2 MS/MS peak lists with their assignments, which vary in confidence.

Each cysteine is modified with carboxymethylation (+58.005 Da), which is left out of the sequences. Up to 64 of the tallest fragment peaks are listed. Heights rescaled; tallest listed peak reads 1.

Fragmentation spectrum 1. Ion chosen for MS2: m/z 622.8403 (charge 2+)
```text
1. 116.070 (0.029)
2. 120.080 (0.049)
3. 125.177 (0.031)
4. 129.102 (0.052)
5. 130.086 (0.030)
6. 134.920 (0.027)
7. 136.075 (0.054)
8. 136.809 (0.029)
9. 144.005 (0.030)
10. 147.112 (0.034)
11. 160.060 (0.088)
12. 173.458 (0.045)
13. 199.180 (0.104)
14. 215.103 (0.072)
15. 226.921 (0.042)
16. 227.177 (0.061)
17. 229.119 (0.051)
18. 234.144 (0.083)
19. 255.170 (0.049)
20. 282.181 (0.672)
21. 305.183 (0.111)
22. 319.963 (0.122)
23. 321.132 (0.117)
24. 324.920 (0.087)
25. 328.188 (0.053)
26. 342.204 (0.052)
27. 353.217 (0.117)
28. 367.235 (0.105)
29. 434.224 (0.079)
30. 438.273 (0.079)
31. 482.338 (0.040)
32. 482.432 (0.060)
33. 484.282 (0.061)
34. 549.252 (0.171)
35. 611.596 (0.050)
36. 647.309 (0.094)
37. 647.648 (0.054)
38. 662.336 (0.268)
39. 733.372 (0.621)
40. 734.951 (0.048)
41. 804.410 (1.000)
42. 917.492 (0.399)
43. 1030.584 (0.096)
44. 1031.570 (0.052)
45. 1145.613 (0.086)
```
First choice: VS[Formyl]ILAAIDEASK (medium, 75%) or [Formyl]-VSILAAIDEASK (very low, 15%)
Measured neutral mass: 1243.666 Da
Peak annotations (top candidate): 129.102 -> y1-H2O, 130.086 -> y1-NH3, 147.112 -> y1, 199.180 -> int(IL-CO), 215.103 -> b2, 227.177 -> int(IL), 229.119 -> int(S[Formyl]I), 234.144 -> y2, 305.183 -> y3, 328.188 -> b3, 342.204 -> int(S[Formyl]IL), 434.224 -> y4, 549.252 -> y5, 662.336 -> y6, 733.372 -> y7, 804.410 -> y8, 917.492 -> y9, 1030.584 -> y10, 1145.613 -> y11

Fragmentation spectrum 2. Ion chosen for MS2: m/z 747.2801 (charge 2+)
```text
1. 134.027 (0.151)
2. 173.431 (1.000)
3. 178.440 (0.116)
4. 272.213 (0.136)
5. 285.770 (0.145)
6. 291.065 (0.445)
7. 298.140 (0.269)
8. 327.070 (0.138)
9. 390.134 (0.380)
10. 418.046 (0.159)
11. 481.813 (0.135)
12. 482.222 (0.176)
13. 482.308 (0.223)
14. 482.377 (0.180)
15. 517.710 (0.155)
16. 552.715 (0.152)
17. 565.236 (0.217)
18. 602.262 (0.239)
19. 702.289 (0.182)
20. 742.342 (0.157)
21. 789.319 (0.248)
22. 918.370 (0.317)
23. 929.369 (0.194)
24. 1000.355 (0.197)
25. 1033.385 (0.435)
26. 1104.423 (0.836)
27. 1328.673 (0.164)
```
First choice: [Formyl]-TCVADESHAGCEK (medium, 70%) or T[Formyl]CVADESHAGCEK (very low, 20%)
Measured neutral mass: 1492.546 Da
Peak annotations (top candidate): 291.065 -> b2, 390.134 -> b3, 552.715 -> y10++, 565.236 -> y5, 602.262 -> y11++, 702.289 -> y6, 789.319 -> y7, 918.370 -> y8, 1000.355 -> b9, 1033.385 -> y9, 1104.423 -> y10

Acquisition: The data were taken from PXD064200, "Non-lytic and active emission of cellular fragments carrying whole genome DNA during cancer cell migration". The biological material was derived from Mus musculus. The study characterises large non-lytic cellular fragments, termed motile vesicles (MoVes), released by migrating cancer cells, and asks whether they carry genomic DNA and distinct proteins. Vesicle proteins isolated from the conditioned medium of mouse 4T1 breast cancer cells were profiled by LC-MS/MS. Only one run is deposited here, so no comparisons are supported. EV proteins from 200 ml conditioned medium; 20 µg in-gel stacking, DTT reduction, alkylation, trypsin; C18 nanoLC 3 h gradient; Orbitrap Fusion DDA, MS1 120k, HCD 15k, top speed. Proteolytic enzyme: trypsin. Analysis was carried out on Orbitrap Fusion.